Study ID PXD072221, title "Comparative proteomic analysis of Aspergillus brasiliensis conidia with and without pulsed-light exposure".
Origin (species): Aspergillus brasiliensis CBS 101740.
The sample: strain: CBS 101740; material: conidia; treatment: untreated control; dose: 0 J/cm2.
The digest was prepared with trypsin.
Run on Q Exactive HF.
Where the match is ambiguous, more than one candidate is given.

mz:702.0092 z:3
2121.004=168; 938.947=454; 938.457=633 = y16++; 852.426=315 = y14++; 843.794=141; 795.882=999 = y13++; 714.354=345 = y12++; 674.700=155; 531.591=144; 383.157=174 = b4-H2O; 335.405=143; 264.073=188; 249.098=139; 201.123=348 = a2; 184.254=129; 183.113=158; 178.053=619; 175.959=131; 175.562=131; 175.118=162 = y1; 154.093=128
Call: EVGDIYATREPGEVFHER
How sure: highly likely, 90%
Modifications: none | Formula: C92H138N26O31 | Monoisotopic mass: 2103.0021 Da | Mass error: +1.7 ppm | Explained intensity: 51% | Organism: Aspergillus brasiliensis | Observed mass: 2103.006 Da